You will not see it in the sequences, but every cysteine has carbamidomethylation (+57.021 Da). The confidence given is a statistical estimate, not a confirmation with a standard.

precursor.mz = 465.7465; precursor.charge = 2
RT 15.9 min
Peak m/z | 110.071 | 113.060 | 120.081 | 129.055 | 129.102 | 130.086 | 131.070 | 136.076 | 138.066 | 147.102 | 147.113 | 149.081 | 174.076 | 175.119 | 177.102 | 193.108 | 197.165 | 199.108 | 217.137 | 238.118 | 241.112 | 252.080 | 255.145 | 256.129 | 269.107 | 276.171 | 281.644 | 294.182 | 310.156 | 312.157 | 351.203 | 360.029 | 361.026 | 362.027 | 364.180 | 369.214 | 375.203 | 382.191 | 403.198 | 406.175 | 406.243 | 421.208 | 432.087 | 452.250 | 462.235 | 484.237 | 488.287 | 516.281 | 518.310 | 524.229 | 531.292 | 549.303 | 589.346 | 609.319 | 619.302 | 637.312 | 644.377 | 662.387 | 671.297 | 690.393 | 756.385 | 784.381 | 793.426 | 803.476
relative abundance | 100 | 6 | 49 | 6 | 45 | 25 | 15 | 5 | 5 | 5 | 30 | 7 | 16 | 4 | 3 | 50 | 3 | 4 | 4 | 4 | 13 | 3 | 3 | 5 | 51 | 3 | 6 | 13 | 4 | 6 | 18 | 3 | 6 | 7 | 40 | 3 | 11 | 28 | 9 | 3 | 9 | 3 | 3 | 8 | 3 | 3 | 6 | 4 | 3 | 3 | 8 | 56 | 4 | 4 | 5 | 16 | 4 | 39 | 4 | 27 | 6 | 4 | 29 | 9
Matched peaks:
| m/z | ion |
|---|---|
| 110.071 | imm. H |
| 549.303 | y5 |
| 269.107 | b2 |
| 120.081 | imm. F |
| 129.102 | y1-H2O |
| 364.180 | b3-H2O |
| 662.387 | y6 |
| 147.113 | y1 |
| 793.426 | y7 |
| 382.191 | b3 |
| 130.086 | y1-NH3 |
| 351.203 | y3 |
| 637.312 | b6 |
| 294.182 | y2 |
| 241.112 | a2 |
| 403.198 | internal PTGF |
| 452.250 | y4 |
| 531.292 | y5-H2O |
| 756.385 | a7 |
| 281.644 | b5-H2O^2 |
| 256.129 | internal PTG |
| 619.302 | b6-H2O |
| 609.319 | a6 |
| 644.377 | y6-H2O |
| 199.108 | internal PT |
| 784.381 | b7 |
| 238.118 | internal PTG-H2O |
| 310.156 | b6-H2O^2 |
| 276.171 | y2-H2O |
| 369.214 | internal LPTG |
Candidate: HMLPTGFK
Certainty: near certain
Modifications: none; Monoisotopic mass: 929.4793 Da; Error: -0.9 ppm; Cleavages seen: 7 of 7; Residues the ladder does not order: none
Probable second peptide in the scan: KITAFVPR, charge 2, m/z 466.29; its peaks: y1 175.119, y4 518.310, y5 589.346, y6 690.393, y7 803.476

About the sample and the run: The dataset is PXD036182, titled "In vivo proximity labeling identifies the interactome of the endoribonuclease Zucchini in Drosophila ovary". Species: Drosophila melanogaster. The sample: material: ovary; extract: streptavidin-enriched biotinylated peptides. Protease: trypsin. Note that the data were acquired on Orbitrap Eclipse with HCD fragmentation.